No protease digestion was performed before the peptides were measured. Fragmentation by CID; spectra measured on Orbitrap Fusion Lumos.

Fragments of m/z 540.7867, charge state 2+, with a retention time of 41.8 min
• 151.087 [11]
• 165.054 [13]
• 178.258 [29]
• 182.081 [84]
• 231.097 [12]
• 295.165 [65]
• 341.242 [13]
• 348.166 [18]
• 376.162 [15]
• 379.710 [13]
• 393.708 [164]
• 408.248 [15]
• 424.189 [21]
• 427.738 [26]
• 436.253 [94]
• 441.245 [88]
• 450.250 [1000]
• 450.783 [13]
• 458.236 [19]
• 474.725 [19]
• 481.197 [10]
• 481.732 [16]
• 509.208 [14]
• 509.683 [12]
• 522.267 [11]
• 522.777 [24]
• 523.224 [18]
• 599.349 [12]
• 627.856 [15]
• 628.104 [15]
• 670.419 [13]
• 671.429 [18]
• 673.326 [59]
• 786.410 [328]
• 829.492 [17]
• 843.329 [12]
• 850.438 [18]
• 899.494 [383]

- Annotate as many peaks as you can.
  182.081 y1 +Y
295.165 y2 +L
408.248 y3 +L
458.236 b4
673.326 b6 +SQ
786.410 b7 +L
393.708 b7 2+
899.494 b8 +L
450.250 b8 2+
441.245 b8-H2O 2+
231.097 internal-TE

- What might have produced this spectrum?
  {"RTEASQLLY": "confident, 99%"}

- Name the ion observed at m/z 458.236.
  It is b4 at m/z 458.236: the first 4 residues (RTEA), charge 1+.

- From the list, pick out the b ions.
  b4, b6, b7 and b8.

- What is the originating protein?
  Dedicator of cytokinesis protein 9 (DOCK9, Q9BZ29), residues 1494 to 1502.